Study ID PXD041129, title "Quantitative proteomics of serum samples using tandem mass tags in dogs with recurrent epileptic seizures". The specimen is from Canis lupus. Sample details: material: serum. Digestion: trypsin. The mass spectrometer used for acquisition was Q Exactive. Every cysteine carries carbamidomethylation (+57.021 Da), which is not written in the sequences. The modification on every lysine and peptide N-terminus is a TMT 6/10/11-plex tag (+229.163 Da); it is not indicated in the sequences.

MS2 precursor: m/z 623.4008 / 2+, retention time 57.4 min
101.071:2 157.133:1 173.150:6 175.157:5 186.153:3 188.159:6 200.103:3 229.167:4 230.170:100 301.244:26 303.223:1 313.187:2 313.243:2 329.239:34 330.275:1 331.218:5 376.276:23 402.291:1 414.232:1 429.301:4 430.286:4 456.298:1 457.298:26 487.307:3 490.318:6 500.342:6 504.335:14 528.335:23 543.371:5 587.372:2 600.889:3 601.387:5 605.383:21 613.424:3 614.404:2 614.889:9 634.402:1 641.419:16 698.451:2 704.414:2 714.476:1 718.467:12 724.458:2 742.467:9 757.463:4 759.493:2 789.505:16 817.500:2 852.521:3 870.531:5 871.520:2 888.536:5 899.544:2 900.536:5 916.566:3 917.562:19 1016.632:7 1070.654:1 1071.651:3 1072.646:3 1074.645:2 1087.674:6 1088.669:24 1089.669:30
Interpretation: VQALTQK
Confidence: secure, 99%
Modified residues: only the fixed ones
Calculated monoisotopic mass: 1244.7858 Da
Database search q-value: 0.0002
Species: Canis lupus
Explained peaks:
m/z 101.07: imm. Q
m/z 200.10: internal QA
m/z 230.17: tag ion
m/z 301.24: a1
m/z 313.19: internal QAL
m/z 329.24: b1
m/z 376.28: y1
m/z 414.23: internal QALT
m/z 429.30: a2
m/z 457.30: b2
m/z 487.31: y2-NH3
m/z 500.34: a3
m/z 504.34: y2
m/z 528.34: b3
m/z 587.37: y3-H2O
m/z 605.38: y3
m/z 613.42: a4
m/z 614.89: p-NH3 2+
m/z 641.42: b4
m/z 714.48: a5
m/z 718.47: y4
m/z 724.46: b5-H2O
m/z 742.47: b5
m/z 789.51: y5
m/z 852.52: b6-H2O
m/z 870.53: b6
m/z 899.54: y6-H2O
m/z 900.54: y6-NH3
m/z 917.56: y6
Looks chimeric with: TVLVDNK, charge 2, m/z 623.89; its peaks: b2 430.29, y2 490.32, b3 543.37, y4 704.41, b5 757.46, y5 817.50, y6 916.57